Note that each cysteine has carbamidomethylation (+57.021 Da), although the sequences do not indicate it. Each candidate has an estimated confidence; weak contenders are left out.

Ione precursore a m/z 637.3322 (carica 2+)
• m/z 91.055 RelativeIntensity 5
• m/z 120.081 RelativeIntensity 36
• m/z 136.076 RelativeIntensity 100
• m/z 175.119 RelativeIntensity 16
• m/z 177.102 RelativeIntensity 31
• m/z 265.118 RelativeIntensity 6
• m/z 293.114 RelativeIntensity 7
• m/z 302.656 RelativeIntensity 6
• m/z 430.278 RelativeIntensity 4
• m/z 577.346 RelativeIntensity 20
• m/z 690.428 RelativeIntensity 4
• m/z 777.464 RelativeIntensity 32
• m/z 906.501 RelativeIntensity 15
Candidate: GFYESIFAALR [0.99]
Mods: none; Molecular formula: C61H88N14O16; Bonds covered: 6 of 10; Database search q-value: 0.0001
Peak assignments:
• m/z 91.055 RelativeIntensity 5 ann ?
• m/z 120.081 RelativeIntensity 36 ann imm. F
• m/z 136.076 RelativeIntensity 100 ann imm. Y
• m/z 175.119 RelativeIntensity 16 ann y1
• m/z 177.102 RelativeIntensity 31 ann a2
• m/z 265.118 RelativeIntensity 6 ann int YE-CO
• m/z 293.114 RelativeIntensity 7 ann int YE
• m/z 302.656 RelativeIntensity 6 ann ?
• m/z 430.278 RelativeIntensity 4 ann y4
• m/z 577.346 RelativeIntensity 20 ann y5
• m/z 690.428 RelativeIntensity 4 ann y6
• m/z 777.464 RelativeIntensity 32 ann y7
• m/z 906.501 RelativeIntensity 15 ann y8

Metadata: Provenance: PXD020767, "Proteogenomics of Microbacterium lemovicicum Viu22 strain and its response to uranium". The biological material was derived from Microbacterium sp. LEw-1055. Sample details: strain: Viu22. The digestion used trypsin. Instrument = Q Exactive HF.